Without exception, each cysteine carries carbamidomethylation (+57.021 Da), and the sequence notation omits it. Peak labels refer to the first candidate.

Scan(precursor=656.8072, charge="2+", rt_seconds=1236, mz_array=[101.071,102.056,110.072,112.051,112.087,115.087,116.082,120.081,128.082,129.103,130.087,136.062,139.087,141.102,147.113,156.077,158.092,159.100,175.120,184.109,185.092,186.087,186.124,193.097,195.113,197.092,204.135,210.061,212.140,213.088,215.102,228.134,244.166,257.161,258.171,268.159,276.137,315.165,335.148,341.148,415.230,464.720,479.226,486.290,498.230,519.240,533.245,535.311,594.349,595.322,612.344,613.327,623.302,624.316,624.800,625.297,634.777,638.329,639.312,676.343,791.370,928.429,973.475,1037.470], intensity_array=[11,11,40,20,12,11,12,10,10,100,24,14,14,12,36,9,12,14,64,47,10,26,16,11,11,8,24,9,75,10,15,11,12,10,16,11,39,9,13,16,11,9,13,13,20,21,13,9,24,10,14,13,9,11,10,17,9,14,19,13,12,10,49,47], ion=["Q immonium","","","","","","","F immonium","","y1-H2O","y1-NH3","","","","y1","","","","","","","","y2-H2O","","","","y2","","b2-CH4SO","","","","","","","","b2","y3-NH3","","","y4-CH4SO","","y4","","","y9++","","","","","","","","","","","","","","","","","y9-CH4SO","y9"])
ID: M(ox)KPDQAFM(ox)QGK
Est. probability: 0.90
Mods: oxidation on M1 and oxidation on M8
Taxon: Caenorhabditis elegans
Order not shown by the fragments: M1-K2, P3-F7, M8-Q9

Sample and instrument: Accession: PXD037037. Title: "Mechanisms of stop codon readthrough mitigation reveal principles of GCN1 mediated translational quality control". Organisms in this study: Caenorhabditis elegans and Homo sapiens. Worm lysates were used for GFP-Trap or UV-crosslinked biotinylated-probe mRNA pull-down. Bound proteins were digested on-bead with the iST kit (trypsin) and measured label-free on a Q Exactive HF. Proteolytic enzyme: trypsin. Acquisition: HCD on Q Exactive HF.